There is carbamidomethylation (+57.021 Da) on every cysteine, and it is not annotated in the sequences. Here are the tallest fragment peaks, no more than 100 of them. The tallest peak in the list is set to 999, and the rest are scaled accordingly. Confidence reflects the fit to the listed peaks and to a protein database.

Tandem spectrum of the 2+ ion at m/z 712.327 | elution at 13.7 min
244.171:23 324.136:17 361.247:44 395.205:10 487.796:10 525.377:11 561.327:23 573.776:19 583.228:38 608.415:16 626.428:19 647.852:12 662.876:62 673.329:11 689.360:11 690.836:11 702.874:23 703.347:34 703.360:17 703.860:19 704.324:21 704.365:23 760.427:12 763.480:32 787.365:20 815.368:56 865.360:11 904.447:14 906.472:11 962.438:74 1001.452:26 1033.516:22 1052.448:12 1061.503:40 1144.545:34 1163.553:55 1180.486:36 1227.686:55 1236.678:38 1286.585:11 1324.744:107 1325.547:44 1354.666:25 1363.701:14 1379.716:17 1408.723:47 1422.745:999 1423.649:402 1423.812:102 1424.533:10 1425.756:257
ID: HGEVCPANWEPK, 90%
Formula: C62H90N18O19S
Calculated monoisotopic mass: 1422.6350 Da
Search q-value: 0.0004
Observed mass: 1422.639 Da
Order not fixed by the main ion series: G2-E3, P6-A7, W9-E10, P11-K12
Identified fragments: 324.136: b3, 583.228: b5, 673.329: y5, 865.360: b8, 1001.452: y8, 1180.486: b10, 1286.585: y11, 1423.649: prec
Probable second peptide in the scan: RTNAENEFVTIK, charge 2, m/z 711.38; its peaks: 361.247: y3, 815.368: b7, 962.438: b8, 1061.503: b9

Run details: The proteins underwent trypsin digestion. Spectrometer: timsTOF Pro.